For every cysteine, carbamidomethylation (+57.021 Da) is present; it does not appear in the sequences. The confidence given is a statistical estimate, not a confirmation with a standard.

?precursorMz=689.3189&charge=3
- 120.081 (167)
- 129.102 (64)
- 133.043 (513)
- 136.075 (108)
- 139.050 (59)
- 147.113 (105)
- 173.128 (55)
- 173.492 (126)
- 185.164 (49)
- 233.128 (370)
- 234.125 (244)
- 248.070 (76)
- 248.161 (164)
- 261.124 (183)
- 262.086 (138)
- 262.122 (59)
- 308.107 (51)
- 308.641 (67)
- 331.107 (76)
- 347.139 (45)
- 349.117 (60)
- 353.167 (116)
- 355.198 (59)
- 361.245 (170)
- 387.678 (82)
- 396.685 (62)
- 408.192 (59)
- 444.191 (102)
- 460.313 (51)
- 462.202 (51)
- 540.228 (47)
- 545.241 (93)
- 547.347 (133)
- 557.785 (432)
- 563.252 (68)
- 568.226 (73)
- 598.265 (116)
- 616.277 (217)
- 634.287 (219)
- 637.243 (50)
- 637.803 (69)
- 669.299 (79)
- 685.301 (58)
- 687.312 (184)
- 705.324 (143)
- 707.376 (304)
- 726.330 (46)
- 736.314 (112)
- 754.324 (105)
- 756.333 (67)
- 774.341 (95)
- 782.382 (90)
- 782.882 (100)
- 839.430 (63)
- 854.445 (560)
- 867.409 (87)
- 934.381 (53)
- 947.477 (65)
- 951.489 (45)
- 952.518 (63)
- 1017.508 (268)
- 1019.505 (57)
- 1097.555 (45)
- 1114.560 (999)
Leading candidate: TCSLTAASCPYFCSVLTK, secure, 99%
Monoisotopic mass: 2064.9319 Da | Precursor mass error: +1.5 ppm | Share of listed intensity explained: 75% | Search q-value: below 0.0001 | Taxon: Mus musculus | Measured neutral mass: 2064.935 Da | Residues whose order the peaks leave open: T1-C2
Identified fragments:
- 120.081 (167) F immonium
- 129.102 (64) y1-H2O
- 133.043 (513) C(cam) immonium
- 136.075 (108) Y immonium
- 139.050 (59) none
- 147.113 (105) y1
- 173.128 (55) none
- 173.492 (126) none
- 185.164 (49) none
- 233.128 (370) int PY-CO
- 234.125 (244) none
- 248.070 (76) int CS
- 248.161 (164) y2
- 261.124 (183) int PY
- 262.086 (138) b2
- 262.122 (59) none
- 308.107 (51) int FC
- 308.641 (67) none
- 331.107 (76) b3-H2O
- 347.139 (45) int CSV
- 349.117 (60) b3
- 353.167 (116) none
- 355.198 (59) none
- 361.245 (170) y3
- 387.678 (82) none
- 396.685 (62) none
- 408.192 (59) int PYF
- 444.191 (102) b4-H2O
- 460.313 (51) y4
- 462.202 (51) b4
- 540.228 (47) none
- 545.241 (93) b5-H2O
- 547.347 (133) y5
- 557.785 (432) y9++
- 563.252 (68) b5
- 568.226 (73) int CPYF
- 598.265 (116) none
- 616.277 (217) b6-H2O
- 634.287 (219) b6
- 637.243 (50) none
- 637.803 (69) y10++
- 669.299 (79) none
- 685.301 (58) none
- 687.312 (184) b7-H2O
- 705.324 (143) b7
- 707.376 (304) y6
- 726.330 (46) none
- 736.314 (112) none
- 754.324 (105) int PYFCSV
- 756.333 (67) none
- 774.341 (95) b8-H2O
- 782.382 (90) none
- 782.882 (100) none
- 839.430 (63) none
- 854.445 (560) y7
- 867.409 (87) none
- 934.381 (53) b9-H2O
- 947.477 (65) none
- 951.489 (45) none
- 952.518 (63) none
- 1017.508 (268) y8
- 1019.505 (57) none
- 1097.555 (45) none
- 1114.560 (999) y9

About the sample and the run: Taxon: Mus musculus. The sample was digested using trypsin. Measured on Orbitrap Fusion Lumos (HCD).